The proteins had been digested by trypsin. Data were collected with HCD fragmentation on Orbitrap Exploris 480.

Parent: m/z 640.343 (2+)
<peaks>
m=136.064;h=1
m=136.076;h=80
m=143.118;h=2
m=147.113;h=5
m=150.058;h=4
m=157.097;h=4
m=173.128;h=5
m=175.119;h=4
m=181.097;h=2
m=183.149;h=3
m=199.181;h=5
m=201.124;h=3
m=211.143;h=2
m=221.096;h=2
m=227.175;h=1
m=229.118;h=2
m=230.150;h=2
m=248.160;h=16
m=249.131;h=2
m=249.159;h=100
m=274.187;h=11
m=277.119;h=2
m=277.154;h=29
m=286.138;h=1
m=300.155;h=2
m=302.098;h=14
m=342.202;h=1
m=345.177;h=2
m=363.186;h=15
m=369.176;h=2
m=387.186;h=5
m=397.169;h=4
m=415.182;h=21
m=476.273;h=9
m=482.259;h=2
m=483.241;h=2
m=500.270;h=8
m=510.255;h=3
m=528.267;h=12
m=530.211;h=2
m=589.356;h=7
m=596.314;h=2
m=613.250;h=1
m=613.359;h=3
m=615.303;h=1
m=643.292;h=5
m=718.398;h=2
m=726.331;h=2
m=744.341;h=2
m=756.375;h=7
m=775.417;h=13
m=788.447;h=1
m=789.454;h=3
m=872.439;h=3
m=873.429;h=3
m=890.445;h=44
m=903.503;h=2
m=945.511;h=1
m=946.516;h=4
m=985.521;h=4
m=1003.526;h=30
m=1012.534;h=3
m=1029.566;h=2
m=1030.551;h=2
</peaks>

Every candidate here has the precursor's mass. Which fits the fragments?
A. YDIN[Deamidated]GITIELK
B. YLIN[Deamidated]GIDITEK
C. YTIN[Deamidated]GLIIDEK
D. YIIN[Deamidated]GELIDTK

Result: D, YIIN[Deamidated]GELIDTK. Matched b and y ions: 1 for A, 6 for B, 1 for C and 10 for D.

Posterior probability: 99%
Peak labels:
136.076  immonium Y
147.113  y1
199.181  internal II-CO
201.124  internal IN[Deamidated]-CO
227.175  internal II
229.118  internal IN[Deamidated]
230.150  y2-H2O
248.160  y2
249.159  a2
277.154  b2
286.138  internal IN[Deamidated]G
300.155  internal GEL
302.098  internal N[Deamidated]GE
342.202  internal IIN[Deamidated]
345.177  y3-H2O
363.186  y3
415.182  internal IN[Deamidated]GE
476.273  y4
589.356  y5
718.398  y6
775.417  y7
872.439  y8-H2O
873.429  y8-NH3
890.445  y8
985.521  y9-H2O
1003.526  y9